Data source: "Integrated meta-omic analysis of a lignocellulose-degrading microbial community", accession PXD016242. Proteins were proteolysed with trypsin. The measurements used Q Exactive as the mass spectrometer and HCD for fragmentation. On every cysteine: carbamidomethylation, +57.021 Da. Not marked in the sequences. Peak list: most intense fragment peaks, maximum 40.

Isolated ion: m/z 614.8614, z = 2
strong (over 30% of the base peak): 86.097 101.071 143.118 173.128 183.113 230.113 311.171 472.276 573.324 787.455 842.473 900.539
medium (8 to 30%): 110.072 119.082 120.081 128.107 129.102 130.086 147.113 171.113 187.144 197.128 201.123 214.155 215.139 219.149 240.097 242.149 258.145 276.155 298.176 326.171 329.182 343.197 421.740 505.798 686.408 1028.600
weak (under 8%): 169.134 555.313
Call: VTQLTITPVEK
How sure: 99%
Molecular formula: C55H97N13O18
Calculated monoisotopic mass: 1227.7075 Da
Intensity explained: 80%
Bond coverage: 8 of 10
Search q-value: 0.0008
Precursor neutral mass: 1227.708 Da
Peak annotations: 147.113: y1+ | 276.155: y2+ | 472.276: y4+ | 573.324: y5+ | 686.408: y6+ | 787.455: y7+ | 900.539: y8+ | 1028.600: y9+ | 201.123: b2+ | 329.182: b3+ | 129.102: y1-H2O+ | 130.086: y1-NH3+ | 258.145: y2-H2O+ | 555.313: y5-H2O+ | 505.798: y9-H2O++ | 183.113: b2-H2O+ | 311.171: b3-H2O+ | 173.128: a2+ | 169.134: internal PV-CO | 187.144: internal LT-CO | 197.128: internal PV | 214.155: internal QL-CO | 215.139: internal LT | 230.113: internal TQ | 242.149: internal QL | 298.176: internal TPV | 326.171: internal PVE | 343.197: internal TQL | 86.097: Imm-L/I | 101.071: Imm-Q